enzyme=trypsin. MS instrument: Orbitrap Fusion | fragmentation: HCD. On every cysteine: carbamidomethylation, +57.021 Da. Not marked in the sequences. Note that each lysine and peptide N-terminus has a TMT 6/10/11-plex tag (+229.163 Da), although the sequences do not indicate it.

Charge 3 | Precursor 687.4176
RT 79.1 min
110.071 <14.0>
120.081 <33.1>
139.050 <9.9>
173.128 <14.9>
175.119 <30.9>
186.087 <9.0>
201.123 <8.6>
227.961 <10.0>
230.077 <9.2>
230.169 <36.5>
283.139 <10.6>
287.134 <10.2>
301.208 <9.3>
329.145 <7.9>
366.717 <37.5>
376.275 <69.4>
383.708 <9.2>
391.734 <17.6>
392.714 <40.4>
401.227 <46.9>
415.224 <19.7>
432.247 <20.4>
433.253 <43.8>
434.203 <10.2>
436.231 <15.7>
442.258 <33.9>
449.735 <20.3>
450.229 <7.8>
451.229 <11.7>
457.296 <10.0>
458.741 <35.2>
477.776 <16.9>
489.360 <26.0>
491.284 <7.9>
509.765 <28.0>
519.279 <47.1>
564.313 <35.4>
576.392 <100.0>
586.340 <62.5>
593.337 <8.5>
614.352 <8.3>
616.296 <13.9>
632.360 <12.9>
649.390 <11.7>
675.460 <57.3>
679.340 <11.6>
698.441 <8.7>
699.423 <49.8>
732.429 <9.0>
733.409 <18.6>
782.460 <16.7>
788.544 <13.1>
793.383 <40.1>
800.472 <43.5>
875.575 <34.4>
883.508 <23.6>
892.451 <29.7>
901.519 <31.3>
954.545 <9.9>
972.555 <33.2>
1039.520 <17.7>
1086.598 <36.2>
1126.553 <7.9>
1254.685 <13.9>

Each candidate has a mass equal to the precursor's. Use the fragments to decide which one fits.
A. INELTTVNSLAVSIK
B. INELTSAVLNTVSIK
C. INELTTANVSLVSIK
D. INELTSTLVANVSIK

Which one? C, INELTTANVSLVSIK.

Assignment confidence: almost certain, 99%
Assignments: 173.128 internal SL-CO, 186.087 internal AN, 201.123 internal SL, 230.169 whole tag, 287.134 internal TAN, 376.275 y1, 457.296 b2, 489.360 y2, 576.392 y3, 586.340 b3, 675.460 y4, 699.423 b4, 782.460 b5-H2O, 788.544 y5, 800.472 b5, 875.575 y6, 883.508 b6-H2O, 901.519 b6, 954.545 b7-H2O, 972.555 b7, 1086.598 b8, 1254.685 b10-H2O